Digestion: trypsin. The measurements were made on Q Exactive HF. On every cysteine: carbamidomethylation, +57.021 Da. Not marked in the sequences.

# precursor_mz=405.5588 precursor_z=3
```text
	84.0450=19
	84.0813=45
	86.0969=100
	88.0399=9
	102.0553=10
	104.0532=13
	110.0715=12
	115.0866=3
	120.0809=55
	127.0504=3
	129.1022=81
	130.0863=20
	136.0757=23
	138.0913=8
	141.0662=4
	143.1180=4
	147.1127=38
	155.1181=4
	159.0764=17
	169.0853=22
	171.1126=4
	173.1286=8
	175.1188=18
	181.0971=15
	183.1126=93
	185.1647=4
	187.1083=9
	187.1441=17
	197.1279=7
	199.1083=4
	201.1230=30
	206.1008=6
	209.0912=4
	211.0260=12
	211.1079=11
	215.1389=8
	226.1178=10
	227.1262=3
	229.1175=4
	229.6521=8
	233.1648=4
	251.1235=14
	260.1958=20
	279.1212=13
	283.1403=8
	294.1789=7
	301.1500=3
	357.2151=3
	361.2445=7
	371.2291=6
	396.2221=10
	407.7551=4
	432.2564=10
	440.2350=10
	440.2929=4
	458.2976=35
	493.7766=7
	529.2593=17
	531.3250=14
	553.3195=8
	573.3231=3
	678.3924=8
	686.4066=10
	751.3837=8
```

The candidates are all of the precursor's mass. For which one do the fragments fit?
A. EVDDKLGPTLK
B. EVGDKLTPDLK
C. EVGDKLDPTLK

C, namely EVGDKLDPTLK. Match counts for b and y ions: 7 for A, 8 for B and 11 for C.

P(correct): 99%
Marked peaks: imm(E-H2O) = 84.0450 | imm(K-NH3) = 84.0813 | imm(L/I) = 86.0969 | imm(D) = 88.0399 | a1 = 102.0553 | y1-H2O = 129.1022 | y1-NH3 = 130.0863 | y1 = 147.1127 | a2 = 201.1230 | b2-H2O = 211.1079 | b2 = 229.1175 | y4^2+ = 229.6521 | y2 = 260.1958 | internal GDK = 301.1500 | internal DKL = 357.2151 | y3 = 361.2445 | y7^2+ = 407.7551 | y4 = 458.2976 | y9^2+ = 493.7766 | b5 = 529.2593 | y5 = 573.3231 | y6 = 686.4066